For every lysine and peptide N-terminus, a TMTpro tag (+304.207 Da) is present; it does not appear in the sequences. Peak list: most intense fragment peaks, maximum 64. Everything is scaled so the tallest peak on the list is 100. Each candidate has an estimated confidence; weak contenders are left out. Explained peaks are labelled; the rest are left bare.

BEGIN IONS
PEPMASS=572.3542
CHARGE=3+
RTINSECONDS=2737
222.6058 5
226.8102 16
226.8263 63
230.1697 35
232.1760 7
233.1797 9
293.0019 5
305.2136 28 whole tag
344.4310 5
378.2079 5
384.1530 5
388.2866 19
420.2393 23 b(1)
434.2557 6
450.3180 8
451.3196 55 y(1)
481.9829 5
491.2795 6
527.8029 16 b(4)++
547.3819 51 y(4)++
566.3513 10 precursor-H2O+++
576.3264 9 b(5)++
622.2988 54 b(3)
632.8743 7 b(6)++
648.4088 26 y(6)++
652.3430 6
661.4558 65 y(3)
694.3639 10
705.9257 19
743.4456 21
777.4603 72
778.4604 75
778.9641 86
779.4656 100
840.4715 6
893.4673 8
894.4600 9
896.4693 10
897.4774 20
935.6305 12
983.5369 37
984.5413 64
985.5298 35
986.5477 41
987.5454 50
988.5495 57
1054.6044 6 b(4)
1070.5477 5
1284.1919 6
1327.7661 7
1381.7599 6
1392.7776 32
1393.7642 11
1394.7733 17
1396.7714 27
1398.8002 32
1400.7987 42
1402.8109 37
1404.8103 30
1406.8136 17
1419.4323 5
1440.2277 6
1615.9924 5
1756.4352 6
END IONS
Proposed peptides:
  DSDKPLK | 98%
Modified residues: only the fixed ones
Chemical formula: C58[13C]21H134N12[15N]6O22
Theoretical neutral mass: 1714.0447 Da
Mass error: -2.3 ppm
Explained intensity: 22%
Backbone bonds with an ion: 5 of 6
Order not fixed by the main ion series: S2-D3

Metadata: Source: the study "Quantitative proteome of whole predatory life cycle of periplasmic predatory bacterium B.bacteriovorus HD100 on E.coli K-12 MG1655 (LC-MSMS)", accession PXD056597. This one is from Bdellovibrio bacteriovorus HD100. The sample: strain: HD100 and K-12 MG1655; material: cell pellet; genotype: wild type; medium: Ca/HEPES buffer. Digestion of the proteins employed trypsin. The peptides were measured on Orbitrap Fusion Lumos.